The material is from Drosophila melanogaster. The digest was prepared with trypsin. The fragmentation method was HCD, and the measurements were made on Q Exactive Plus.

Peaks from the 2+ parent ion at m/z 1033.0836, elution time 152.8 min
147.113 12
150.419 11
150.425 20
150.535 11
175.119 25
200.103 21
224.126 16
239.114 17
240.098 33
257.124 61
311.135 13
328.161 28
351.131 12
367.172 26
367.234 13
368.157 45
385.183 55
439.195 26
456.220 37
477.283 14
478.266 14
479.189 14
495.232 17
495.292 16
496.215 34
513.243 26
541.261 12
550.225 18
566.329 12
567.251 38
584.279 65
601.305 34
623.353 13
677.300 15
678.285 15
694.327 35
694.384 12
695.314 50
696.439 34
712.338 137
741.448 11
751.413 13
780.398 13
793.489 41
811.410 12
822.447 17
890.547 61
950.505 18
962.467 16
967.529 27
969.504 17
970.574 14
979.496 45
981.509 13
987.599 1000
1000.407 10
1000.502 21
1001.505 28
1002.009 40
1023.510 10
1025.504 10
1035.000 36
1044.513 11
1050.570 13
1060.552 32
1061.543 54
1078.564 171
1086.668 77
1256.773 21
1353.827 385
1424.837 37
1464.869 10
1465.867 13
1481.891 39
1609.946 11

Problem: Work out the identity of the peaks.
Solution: 175.12 (y1), 696.44 (y6), 793.49 (y7), 890.55 (y8), 987.60 (y9), 1086.67 (y10), 1256.77 (y12), 1353.83 (y13), 1481.89 (y14), 741.45 (y14(2+)), 1609.95 (y15), 200.10 (b2), 328.16 (b3), 456.22 (b4), 584.28 (b5), 712.34 (b6), 979.50 (b9), 1078.56 (b10), 970.57 (y9-17), 1464.87 (y14-17), 311.14 (b3-17), 439.20 (b4-17), 567.25 (b5-17), 694.33 (b6-18), 695.31 (b6-17), 962.47 (b9-17), 1060.55 (b10-18), 1061.54 (b10-17), 1050.57 (a10), 257.12 (QQ internal), 367.23 (PGLV internal), 385.18 (QQQ internal), 513.24 (QQQQ internal), 1465.87 (y14-17 13C)

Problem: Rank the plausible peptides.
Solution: AQQQQQPGLVPPPPPTILR - 0.99

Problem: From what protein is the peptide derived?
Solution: Not1, isoform H (Not1, A0A0B4LEZ3), residues 768 to 786.

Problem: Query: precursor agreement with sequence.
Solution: That is an error of +2.2 ppm, since the calculated m/z is 1033.0813.